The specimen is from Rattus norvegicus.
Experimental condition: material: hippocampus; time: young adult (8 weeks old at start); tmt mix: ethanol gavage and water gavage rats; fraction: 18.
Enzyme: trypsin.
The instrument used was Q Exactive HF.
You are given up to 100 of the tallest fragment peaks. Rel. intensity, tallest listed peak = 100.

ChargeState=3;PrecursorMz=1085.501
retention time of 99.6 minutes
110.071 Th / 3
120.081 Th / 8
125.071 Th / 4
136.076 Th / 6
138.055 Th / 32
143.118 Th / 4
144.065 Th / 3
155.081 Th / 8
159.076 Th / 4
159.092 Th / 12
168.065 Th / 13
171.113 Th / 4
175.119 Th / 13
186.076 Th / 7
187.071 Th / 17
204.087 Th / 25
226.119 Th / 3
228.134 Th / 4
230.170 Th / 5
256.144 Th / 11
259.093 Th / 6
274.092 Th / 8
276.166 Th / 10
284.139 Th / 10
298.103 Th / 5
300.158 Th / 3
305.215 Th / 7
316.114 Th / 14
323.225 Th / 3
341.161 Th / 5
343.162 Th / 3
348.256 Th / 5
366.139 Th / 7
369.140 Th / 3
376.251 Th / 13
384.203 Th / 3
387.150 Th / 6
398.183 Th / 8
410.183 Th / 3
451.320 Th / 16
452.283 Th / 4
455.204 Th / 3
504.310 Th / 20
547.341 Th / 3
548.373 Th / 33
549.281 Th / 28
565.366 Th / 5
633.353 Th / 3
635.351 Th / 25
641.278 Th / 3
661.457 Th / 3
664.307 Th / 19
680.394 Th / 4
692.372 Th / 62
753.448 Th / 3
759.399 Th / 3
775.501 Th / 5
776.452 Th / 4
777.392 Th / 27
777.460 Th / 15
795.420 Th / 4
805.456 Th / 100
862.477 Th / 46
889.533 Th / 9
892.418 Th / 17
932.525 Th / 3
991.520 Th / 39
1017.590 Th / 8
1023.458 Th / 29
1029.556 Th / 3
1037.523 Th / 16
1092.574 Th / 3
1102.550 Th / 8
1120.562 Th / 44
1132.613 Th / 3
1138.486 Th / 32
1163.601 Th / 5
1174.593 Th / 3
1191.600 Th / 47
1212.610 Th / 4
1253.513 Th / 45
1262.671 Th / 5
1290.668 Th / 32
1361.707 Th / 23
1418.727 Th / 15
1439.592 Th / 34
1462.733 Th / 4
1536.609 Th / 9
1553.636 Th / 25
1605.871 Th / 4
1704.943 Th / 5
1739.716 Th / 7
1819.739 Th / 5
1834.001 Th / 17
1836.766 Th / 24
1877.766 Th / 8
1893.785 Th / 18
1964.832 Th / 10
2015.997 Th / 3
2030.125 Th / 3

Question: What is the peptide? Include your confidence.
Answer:
1. [TMTpro]-AQMGIGEEAVAGPWNWDDMDIDC[Carbamidomethyl]LTR (confidence 99%)

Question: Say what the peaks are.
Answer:
  805.46 b(5)
  692.37 b(4)
  1191.60 b(9)
  862.48 b(6)
  1253.51 y(10)
  1120.56 b(8)
  991.52 b(7)
  1439.59 y(11)
  1290.67 b(10)
  1138.49 y(9)
  1023.46 y(8)
  549.28 y(4)
  777.39 y(6)
  1553.64 y(12)
  635.35 b(3)
  1836.77 y(14)
  1361.71 b(11)
  504.31 b(2)
  664.31 y(5)
  1893.79 y(15)
  187.07 internal GE
  892.42 y(7)
  1418.73 b(12)
  777.46 a(5)
  316.11 internal GEE
  175.12 y(1)
  376.25 b(1)
  159.09 immonium W
  256.14 internal PW-CO
  276.17 y(2)
  284.14 internal PW
  1964.83 y(16)
  1536.61 y(12)-NH3
  398.18 internal PWN
  155.08 internal GP
  1102.55 b(8)-H2O
  305.22 tag ion
  1739.72 y(13)
  387.15 internal GEEA
  259.09 internal EE
  348.26 a(1)
  1163.60 a(9)
  341.16 internal GPW
  298.10 internal GEE-H2O
  1262.67 a(10)
  1819.74 y(14)-NH3
  159.08 internal GE-CO
  143.12 internal GI-CO
  171.11 internal GI
  228.13 internal GIG
  1092.57 a(8)
  455.20 internal GPWN
  226.12 internal AGP

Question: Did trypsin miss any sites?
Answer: No missed cleavages.

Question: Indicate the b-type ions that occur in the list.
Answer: b1, b2, b3, b4, b5, b6, b7, b8, b9, b10, b11 and b12.